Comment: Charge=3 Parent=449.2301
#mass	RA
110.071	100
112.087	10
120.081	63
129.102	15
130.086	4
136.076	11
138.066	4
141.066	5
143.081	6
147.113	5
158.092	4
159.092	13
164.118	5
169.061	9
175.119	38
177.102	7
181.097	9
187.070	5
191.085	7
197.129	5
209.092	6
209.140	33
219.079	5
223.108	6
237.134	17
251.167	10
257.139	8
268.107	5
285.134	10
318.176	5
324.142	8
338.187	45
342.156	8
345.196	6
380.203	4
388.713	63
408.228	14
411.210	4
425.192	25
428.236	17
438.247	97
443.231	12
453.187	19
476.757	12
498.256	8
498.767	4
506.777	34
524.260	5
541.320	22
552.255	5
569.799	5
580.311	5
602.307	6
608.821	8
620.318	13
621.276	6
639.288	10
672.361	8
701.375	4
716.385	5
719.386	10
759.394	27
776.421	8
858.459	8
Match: EGFHVSMLNRR
Confidence in the match: 99%
Alternative assignments: none found
Modified residues: none; Formula: C57H92N20O16S; Monoisotopic mass: 1344.6721 Da; Error: -2.7 ppm; Backbone bonds with an ion: 7 of 10; Residues whose order the peaks leave open: M7-R10
Ion assignments:
110.071: immonium H
112.087: immonium R-NH3
120.081: immonium F
158.092: y1-NH3
169.061: b2-H2O
175.119: y1
187.070: b2
191.085: SM-CO internal
209.140: HV-CO internal
219.079: SM internal
237.134: HV internal
257.139: FH-CO internal
285.134: FH internal
338.187: y8³⁺
342.156: GFH internal
345.196: y5²⁺
380.203: y6-NH3²⁺
388.713: y6²⁺
428.236: y3-NH3
438.247: y7²⁺
443.231: precursor-H2O³⁺
453.187: b4-H2O
506.777: y8²⁺
541.320: y4-NH3
552.255: b5-H2O
580.311: y9²⁺
608.821: y10²⁺
639.288: b6-H2O
672.361: y5-NH3
759.394: y6-NH3
776.421: y6
858.459: y7-NH3

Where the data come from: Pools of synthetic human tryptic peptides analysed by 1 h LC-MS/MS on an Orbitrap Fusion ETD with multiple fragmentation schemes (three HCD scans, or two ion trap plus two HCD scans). Sample conditions: run type: standard. The data were collected using HCD fragmentation. Origin: chemical peptide synthesis.